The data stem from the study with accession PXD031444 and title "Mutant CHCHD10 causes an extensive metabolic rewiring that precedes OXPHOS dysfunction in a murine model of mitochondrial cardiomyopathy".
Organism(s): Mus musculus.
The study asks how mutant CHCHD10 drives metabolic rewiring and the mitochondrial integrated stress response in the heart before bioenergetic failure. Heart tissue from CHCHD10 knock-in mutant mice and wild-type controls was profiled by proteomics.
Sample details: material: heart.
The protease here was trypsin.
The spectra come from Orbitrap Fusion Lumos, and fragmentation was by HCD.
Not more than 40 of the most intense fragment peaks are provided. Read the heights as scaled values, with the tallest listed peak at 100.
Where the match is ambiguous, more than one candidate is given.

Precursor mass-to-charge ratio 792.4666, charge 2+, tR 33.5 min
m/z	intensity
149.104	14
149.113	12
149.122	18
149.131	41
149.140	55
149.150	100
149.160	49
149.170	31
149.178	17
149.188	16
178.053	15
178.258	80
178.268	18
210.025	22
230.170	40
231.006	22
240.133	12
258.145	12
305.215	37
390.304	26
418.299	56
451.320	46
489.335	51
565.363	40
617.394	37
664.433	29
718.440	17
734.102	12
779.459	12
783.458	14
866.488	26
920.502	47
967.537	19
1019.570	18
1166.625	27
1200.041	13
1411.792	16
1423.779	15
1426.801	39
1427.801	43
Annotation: y1+ +K(tmtpro) = 451.320 | y2+ +N = 565.363 | y3+ +V = 664.433 | y4+ +D = 779.459 | y5+ +S = 866.488 | y6+ +T = 967.537 | y8+ +AQ = 1166.625 | b1+ +(tmtpro)-L = 418.299 | b2+ +A = 489.335 | b3+ +Q = 617.394 | b4+ +T = 718.440 | b6+ +SD = 920.502 | b7+ +V = 1019.570 | a1+ = 390.304 | parent-H2O++ = 783.458 | tag ion = 305.215
Best candidate: (tmtpro)-LAQTSDVNK(tmtpro)
Confidence in the match: 0.99
PTMs: a TMTpro tag on the N-terminus and a TMTpro tag on K9
Calculated monoisotopic mass: 1582.9176 Da
Intensity explained: 41%
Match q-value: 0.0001
Source protein: Rho GTPase-activating protein 17 (Arhgap17, Q3UIA2)
Location: 385-393
Order taken from the database: none